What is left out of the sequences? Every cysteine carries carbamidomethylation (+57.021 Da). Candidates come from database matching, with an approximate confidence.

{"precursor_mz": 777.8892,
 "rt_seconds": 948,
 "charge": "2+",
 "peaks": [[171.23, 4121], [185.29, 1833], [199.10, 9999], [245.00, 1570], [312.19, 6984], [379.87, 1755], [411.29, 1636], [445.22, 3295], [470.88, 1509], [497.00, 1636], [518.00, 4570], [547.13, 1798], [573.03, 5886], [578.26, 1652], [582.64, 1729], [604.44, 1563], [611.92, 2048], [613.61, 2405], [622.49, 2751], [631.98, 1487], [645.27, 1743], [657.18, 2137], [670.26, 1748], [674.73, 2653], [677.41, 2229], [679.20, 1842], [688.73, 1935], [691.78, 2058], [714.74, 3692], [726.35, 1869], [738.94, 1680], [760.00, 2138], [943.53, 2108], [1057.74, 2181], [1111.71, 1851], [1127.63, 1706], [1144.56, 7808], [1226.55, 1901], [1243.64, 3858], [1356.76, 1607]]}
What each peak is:
a(2): 171.23
b(2): 199.10
b(3): 312.19
b(4): 411.29
y(4): 445.22
y(11)²⁺: 573.03
b(12)²⁺: 604.44
y(12)²⁺: 622.49
y(13)²⁺: 679.20
y(7): 726.35
y(9): 943.53
y(11): 1144.56
y(12)-NH3: 1226.55
y(12): 1243.64
y(13): 1356.76
Best match: VVIVSNGCGSHPNSK
Posterior probability: 0.99
Modifications: only the fixed ones | Calculated mass: 1553.7620 Da | Matched intensity: 53% | Bonds covered: 7 of 14 | Precursor neutral mass: 1553.764 Da | Stretches of unproven order: S5-N6, G7-C8, G9-H11, N13-K15

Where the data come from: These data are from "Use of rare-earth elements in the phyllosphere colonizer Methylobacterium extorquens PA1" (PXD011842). Source species: Methylorubrum extorquens PA1. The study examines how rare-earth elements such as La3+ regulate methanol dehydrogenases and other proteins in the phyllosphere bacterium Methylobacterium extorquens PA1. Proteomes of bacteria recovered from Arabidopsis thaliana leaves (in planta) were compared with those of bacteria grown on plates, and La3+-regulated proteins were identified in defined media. The sample: strain: PA1; material: bacterial cells. The digestion used trypsin. Recorded with HCD fragmentation (instrument: Orbitrap Fusion). Fragment m/z values are accurate only to about 0.5.